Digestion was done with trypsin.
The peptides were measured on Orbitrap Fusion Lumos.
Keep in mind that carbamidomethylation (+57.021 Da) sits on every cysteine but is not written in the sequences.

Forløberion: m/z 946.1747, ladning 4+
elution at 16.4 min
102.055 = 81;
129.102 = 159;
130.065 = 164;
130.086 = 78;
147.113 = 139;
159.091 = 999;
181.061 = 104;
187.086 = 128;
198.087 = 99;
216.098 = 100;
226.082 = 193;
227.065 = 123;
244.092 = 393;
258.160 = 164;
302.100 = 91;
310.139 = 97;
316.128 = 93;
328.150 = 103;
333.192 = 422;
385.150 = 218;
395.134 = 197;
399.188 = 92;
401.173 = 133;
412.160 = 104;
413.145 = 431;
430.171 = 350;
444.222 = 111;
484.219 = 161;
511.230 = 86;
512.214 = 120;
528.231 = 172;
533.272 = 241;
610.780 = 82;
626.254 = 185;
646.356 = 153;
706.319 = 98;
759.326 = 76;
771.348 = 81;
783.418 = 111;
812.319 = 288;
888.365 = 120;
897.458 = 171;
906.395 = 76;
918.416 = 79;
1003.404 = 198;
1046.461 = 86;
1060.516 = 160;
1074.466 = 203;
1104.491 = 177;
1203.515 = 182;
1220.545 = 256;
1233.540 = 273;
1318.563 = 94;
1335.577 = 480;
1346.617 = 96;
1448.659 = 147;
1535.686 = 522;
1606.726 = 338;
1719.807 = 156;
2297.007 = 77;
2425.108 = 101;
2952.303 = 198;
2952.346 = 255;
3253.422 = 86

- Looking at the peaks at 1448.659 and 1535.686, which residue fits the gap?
  The residue matching the gap of 87.027 is serine (S), residue mass 87.032.

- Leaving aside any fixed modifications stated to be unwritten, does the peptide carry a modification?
  No, none.

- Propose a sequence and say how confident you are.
  QDWVDGEPTEAEKDFWELASLDCYNHLAEWK [0.99]

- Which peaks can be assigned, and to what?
  imm. E at 102.055, y(1)-H2O at 129.102, y(1)-NH3 at 130.086, y(1) at 147.113, imm. W at 159.091, a(2) at 216.098, b(2)-H2O at 226.082, b(2)-NH3 at 227.065, b(2) at 244.092, internal DGE at 302.100, internal EPT-H2O at 310.139, internal WE at 316.128, internal EPT at 328.150, y(2) at 333.192, internal PTEA at 399.188, b(3)-H2O at 412.160, b(3)-NH3 at 413.145, b(3) at 430.171, y(3)-H2O at 444.222, b(4)-H2O at 511.230, b(4)-NH3 at 512.214, internal PTEAE at 528.231, y(4) at 533.272, y(9)++ at 610.780, b(5)-H2O at 626.254, y(5) at 646.356, y(6) at 783.418, b(7)-H2O at 812.319, y(7) at 897.458, y(8) at 1060.516, y(9)-NH3 at 1203.515, y(9) at 1220.545, y(10)-NH3 at 1318.563, y(10) at 1335.577, y(11) at 1448.659, y(12) at 1535.686, y(13) at 1606.726, y(14) at 1719.807, y(18) at 2297.007, y(19) at 2425.108, y(24) at 2952.346, y(27) at 3253.422

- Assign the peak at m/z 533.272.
  m/z 533.272 = y(4); the last 4 residues (AEWK), charge 1+.

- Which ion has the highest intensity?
  The ion imm. W accounts for m/z 159.091: the immonium ion of tryptophan.

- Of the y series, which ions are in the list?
  y1, y2, y4, y5, y6, y7, y8, y9, y10, y11, y12, y13, y14, y18, y19, y24 and y27.

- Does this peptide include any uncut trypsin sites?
  Yes: after K13 (1 in all).